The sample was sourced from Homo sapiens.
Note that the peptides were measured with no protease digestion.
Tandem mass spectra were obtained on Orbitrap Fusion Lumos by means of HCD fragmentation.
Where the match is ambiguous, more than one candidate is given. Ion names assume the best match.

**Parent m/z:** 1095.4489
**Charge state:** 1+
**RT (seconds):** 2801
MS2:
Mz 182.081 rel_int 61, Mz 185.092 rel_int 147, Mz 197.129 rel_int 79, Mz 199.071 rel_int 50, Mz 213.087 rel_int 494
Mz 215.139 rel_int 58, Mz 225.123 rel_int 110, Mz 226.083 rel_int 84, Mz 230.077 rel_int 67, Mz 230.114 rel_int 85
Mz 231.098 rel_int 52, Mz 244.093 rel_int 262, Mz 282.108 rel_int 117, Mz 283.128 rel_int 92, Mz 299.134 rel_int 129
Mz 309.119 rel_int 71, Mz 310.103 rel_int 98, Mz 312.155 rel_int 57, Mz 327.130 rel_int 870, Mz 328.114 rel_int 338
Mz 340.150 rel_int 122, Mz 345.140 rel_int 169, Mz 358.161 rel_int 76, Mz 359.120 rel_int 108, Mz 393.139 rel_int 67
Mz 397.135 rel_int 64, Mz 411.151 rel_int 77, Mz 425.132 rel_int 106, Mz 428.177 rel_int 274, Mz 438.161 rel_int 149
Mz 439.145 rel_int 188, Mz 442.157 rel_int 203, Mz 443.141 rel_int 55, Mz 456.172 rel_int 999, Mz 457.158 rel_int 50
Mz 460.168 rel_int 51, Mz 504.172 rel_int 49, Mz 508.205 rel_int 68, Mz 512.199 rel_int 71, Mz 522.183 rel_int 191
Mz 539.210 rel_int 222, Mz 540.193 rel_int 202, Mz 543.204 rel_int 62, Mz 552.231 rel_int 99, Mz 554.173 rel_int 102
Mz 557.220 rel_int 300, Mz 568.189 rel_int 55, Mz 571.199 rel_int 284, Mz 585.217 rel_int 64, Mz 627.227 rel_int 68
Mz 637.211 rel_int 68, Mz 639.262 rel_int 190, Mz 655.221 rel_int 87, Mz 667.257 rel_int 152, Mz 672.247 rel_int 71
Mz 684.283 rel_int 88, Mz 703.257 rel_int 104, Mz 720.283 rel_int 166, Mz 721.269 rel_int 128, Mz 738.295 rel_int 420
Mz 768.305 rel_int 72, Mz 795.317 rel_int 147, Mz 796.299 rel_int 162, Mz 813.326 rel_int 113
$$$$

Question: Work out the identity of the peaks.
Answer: y1 (182.081), y2 (283.128), y6 (738.295), b3 (358.161), b6 (684.283), b7 (813.326), y4-H2O (508.205), y6-H2O (720.283), y6-NH3 (721.269), b5-H2O (552.231), b6-NH3 (667.257), b7-H2O (795.317), b7-NH3 (796.299), a2 (215.139)

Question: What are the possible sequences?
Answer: ELDPDNETY
P(correct): 99%

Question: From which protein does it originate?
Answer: Small glutamine-rich tetratricopeptide repeat-containing protein alpha (SGTA, O43765), residues 187 to 195.